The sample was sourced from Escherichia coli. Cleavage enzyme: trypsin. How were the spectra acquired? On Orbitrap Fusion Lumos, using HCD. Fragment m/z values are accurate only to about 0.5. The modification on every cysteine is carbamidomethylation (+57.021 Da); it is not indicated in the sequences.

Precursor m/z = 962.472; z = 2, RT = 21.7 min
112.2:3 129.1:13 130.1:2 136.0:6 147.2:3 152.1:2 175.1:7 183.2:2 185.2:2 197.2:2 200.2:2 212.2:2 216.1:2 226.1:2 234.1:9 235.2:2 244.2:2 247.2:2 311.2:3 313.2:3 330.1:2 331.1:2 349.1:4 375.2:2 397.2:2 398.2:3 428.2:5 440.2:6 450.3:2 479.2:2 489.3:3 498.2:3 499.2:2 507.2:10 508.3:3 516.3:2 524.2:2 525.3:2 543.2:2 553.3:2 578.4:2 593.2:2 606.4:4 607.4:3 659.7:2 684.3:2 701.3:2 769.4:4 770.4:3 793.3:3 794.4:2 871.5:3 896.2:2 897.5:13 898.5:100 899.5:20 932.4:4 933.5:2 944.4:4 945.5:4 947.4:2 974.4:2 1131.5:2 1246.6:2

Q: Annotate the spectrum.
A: y16(2+) = 898.5 | y1-18 = 129.1 | y5 = 507.2 | y2 = 234.1 | imm(Y) = 136.0 | b4 = 428.2 | y8 = 932.4 | y7 = 769.4 | y6 = 606.4 | y3 = 349.1 | b7 = 793.3 | y1 = 147.2 | b5-17 = 498.2 | y5-18 = 489.3 | b3 = 313.2 | y5 13C = 508.3 | y2-18 = 216.1 | y3-18 = 331.1 | y8 13C = 933.5 | y4 = 450.3 | b2-17 = 183.2 | b2 = 200.2 | y11 = 1246.6 | b9-18 = 974.4 | y10 = 1131.5 | b7 13C = 794.4

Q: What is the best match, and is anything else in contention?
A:
- KALDSYDKAYYVGTDSK - confident